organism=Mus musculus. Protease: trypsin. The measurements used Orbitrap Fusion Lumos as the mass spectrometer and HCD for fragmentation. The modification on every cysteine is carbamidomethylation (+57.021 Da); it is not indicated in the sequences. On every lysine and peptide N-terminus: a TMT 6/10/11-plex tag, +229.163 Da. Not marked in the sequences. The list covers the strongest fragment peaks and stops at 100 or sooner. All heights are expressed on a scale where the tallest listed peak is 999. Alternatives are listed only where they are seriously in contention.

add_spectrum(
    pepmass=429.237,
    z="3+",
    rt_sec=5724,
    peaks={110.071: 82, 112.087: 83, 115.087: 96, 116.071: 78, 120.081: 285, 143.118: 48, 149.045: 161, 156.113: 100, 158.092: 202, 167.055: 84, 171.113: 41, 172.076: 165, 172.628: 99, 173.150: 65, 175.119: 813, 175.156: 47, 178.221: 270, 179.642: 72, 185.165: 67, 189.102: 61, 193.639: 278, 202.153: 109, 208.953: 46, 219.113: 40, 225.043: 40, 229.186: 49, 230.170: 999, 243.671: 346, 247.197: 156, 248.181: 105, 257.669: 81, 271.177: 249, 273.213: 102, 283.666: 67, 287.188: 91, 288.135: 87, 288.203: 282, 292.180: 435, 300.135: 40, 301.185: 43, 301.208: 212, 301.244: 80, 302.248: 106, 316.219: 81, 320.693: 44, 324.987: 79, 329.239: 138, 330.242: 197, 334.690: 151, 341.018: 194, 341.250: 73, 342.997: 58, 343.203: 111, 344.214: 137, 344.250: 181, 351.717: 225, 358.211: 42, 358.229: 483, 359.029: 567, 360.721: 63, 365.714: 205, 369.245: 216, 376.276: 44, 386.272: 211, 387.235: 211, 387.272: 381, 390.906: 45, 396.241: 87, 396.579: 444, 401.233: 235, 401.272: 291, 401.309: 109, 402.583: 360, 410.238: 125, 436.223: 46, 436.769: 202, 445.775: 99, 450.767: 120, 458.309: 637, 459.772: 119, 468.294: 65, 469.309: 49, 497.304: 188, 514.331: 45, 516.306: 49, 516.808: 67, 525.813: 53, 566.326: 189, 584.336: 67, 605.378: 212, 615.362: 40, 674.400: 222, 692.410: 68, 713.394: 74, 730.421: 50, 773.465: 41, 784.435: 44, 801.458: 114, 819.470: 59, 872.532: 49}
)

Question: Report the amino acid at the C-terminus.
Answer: Arginine [R].

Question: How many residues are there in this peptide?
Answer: The peptide is 8 residues long.

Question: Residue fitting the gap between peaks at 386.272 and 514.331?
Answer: Difference 128.059, in line with glutamine (Q) (residue mass 128.059).

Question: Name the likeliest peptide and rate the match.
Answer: RQS(ph)FAVLR
Assignment confidence: 0.99

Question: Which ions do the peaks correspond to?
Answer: immonium R-NH3 112.087 | immonium F 120.081 | y1-NH3 158.092 | y1 175.119 | b1(2+) 193.639 | intact tag 230.170 | b2(2+) 257.669 | y2-NH3 271.177 | y2 288.203 | b3-H3PO4(2+) 292.180 | b4-H3PO4(2+) 365.714 | b1 386.272 | y3 387.272 | p-H3PO4(3+) 396.579 | b5-H3PO4(2+) 401.233 | b6-H3PO4(2+) 450.767 | y4 458.309 | b2-NH3 497.304 | b2 514.331 | y5 605.378 | y6-H3PO4 674.400 | b4-H3PO4 730.421 | b5-H3PO4 801.458

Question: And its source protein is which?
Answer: Protein phosphatase Slingshot homolog 3 (Ssh3, Q8K330), residues 36 to 43.

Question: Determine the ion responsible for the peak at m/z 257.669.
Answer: The peak at m/z 257.669 is assigned to b2(2+), which represents the first 2 residues (RQ), charge 2+.

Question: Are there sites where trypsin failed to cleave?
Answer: The enzyme failed to cut after R1, giving a count of 1.